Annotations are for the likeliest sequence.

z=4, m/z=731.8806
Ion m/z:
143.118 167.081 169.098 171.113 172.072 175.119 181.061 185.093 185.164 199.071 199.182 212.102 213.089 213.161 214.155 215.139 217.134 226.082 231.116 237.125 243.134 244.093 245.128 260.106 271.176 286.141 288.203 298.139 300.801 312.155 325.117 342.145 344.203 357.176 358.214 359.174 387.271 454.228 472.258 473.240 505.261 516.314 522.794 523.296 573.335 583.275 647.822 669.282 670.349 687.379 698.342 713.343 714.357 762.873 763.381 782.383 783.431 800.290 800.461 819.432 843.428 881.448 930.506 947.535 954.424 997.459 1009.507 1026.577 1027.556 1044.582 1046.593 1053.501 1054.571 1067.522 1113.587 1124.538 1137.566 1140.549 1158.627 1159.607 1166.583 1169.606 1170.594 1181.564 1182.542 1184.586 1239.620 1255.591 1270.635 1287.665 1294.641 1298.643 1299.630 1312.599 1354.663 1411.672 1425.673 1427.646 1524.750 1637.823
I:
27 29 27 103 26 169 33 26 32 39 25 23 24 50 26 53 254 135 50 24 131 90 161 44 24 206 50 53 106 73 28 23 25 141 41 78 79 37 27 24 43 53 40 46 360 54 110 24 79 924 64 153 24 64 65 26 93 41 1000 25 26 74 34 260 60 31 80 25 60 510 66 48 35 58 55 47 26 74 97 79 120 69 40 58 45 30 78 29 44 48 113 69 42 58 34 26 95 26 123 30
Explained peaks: a2 143.118, int. PA 169.098, b2 171.113, int. NG 172.072, y1 175.119, int. DP-28 185.093, int. LV-28 185.164, int. NP 212.102, int. DP 213.089, int. LV 213.161, int. IE-28 215.139, int. PF-28 217.134, int. EN-18 226.082, int. MV 231.116, int. IE 243.134, int. EN 244.093, int. PF 245.128, int. QM 260.106, y2-17 271.176, b3 286.141, y2 288.203, int. PAE 298.139, int. IEN 357.176, int. PFL 358.214, int. VQM 359.174, y3 387.271, b5 454.228, int. LVQM 472.258, int. MVIE 473.240, y4 516.314, y9^2 522.794, y9^2+i 523.296, y5 573.335, b6 583.275, b12^2 647.822, y6-17 670.349, y6 687.379, b13^2 713.343, b14^2 762.873, b14^2+i 763.381, y7-17 783.431, y7 800.461, b15^2 819.432, y8-17 930.506, y8 947.535, b9 954.424, y9-18 1026.577, y9-17 1027.556, y9 1044.582, y18^2 1054.571, b10 1067.522, y10 1158.627, b11 1166.583, y11-17 1270.635, y11 1287.665, b12 1294.641, b13 1425.673, b14 1524.750, b15 1637.823
Sequence: LGDPAEYAHLVQMVIENPFLNGEVIR [very strong, 99%]
Modified residues: none
Formula: C132H206N34O39S
Calculated monoisotopic mass: 2923.4902 Da
Species: Rattus norvegicus
Precursor neutral mass: 2923.493 Da

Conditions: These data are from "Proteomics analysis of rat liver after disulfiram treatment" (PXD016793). Species sampled: Rattus norvegicus. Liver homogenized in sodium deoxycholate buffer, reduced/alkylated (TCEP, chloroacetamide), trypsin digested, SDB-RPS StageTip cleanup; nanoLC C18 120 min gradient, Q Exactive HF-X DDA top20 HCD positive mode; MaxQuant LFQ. Sample conditions: strain: Sprague-Dawley; material: liver; treatment: none (standard diet alone); dose: 0 mg/kg body weight; medium: standard diet; time: 12 weeks. Digestion protease: trypsin. The fragments were produced by HCD.